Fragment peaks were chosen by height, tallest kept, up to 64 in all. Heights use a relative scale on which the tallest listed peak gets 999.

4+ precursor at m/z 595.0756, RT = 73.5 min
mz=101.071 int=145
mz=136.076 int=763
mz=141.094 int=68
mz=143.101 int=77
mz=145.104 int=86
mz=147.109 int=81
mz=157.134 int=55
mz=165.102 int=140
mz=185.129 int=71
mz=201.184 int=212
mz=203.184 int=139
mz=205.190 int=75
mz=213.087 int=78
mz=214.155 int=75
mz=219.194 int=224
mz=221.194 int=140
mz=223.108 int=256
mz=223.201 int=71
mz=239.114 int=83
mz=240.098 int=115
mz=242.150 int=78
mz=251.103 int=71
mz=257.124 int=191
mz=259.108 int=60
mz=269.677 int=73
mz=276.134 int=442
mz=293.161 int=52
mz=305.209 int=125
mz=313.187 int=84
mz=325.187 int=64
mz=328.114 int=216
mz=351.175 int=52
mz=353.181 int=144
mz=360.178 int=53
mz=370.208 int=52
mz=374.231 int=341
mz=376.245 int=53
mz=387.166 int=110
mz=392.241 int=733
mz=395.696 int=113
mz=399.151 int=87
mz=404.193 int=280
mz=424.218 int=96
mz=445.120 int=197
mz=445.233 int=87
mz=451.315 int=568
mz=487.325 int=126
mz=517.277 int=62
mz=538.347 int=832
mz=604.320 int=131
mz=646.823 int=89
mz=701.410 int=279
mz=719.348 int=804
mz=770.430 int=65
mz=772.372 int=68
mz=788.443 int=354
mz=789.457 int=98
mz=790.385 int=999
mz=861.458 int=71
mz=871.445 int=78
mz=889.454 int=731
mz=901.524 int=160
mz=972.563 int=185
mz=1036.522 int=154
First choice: (itraq8)-SPDDAVFQQIALSYSK(itraq8) [99%]
Formula: C93[13C]14H169N25[15N]2O33; Calculated monoisotopic mass: 2376.2786 Da; Precursor error: -2.2 ppm; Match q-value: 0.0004; Protein match: Carboxypeptidase D (Cpd, Q9JHW1)
Fragment assignments: imm(Q) (101.071) | imm(Y) (136.076) | internal IA-CO (157.134) | internal IA (185.129) | internal PD (213.087) | internal QI-CO (214.155) | internal SY-CO (223.108) | internal QI (242.150) | internal SY (251.103) | internal QQ (257.124) | y2^2+ (269.677) | internal FQ (276.134) | tag ion (305.209) | internal QIA (313.187) | internal PDD (328.114) | internal QQI (370.208) | b1 (392.241) | internal PDDA (399.151) | internal FQQ (404.193) | y1 (451.315) | internal FQQI (517.277) | y2 (538.347) | b3 (604.320) | y3 (701.410) | b4 (719.348) | y4-H2O (770.430) | b5-H2O (772.372) | y4 (788.443) | y4 isotope (789.457) | b5 (790.385) | a6 (861.458) | b6-H2O (871.445) | b6 (889.454) | y5 (901.524) | y6 (972.563) | b7 (1036.522)

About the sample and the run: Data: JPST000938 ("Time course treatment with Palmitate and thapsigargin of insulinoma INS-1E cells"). Sample: Rattus rattus. Protein cleavage by trypsin. Acquired on LTQ Orbitrap Velos with HCD.